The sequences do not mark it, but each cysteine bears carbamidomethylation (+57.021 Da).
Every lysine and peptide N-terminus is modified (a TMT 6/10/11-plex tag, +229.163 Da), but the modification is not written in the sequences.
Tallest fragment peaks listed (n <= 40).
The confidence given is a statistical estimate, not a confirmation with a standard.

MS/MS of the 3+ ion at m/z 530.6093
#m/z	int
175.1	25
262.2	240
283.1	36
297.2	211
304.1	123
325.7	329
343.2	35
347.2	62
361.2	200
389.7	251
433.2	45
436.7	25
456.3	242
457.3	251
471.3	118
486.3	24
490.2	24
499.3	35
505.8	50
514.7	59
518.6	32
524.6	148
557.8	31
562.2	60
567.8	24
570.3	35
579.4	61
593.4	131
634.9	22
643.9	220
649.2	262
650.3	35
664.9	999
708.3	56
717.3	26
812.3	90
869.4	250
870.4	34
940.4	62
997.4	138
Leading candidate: IIHGAGYSEEER (prob. 99%)
Formula: C66[13C]4H109N18[15N]O23; Theoretical neutral mass: 1588.8048 Da; Matched intensity: 65%; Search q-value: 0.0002; Precursor neutral mass: 1588.806 Da
Fragment ions: 175.1 = y1+, 297.2 = b3++, 304.1 = y2+, 325.7 = b4++, 343.2 = b1+, 361.2 = b5++, 389.7 = b6++, 433.2 = y3+, 456.3 = b2+, 471.3 = b7++, 490.2 = y9-H2O++, 499.3 = y9++, 505.8 = b8-H2O++, 514.7 = b8++, 524.6 = p-H2O+++, 562.2 = y4+, 567.8 = y10++, 570.3 = b9-H2O++, 579.4 = b9++, 593.4 = b3+, 634.9 = b10-H2O++, 643.9 = b10++, 649.2 = y5+, 708.3 = b11++, 812.3 = y6+, 869.4 = y7+, 870.4 = y7+ M+1, 940.4 = y8+, 997.4 = y9+

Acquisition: The sample was prepared from Homo sapiens. Digestion was done with trypsin. The mass spectrometer used was Orbitrap Fusion Lumos, with CID as the fragmentation method. Fragment masses are of low resolution, good to about 0.5 m/z.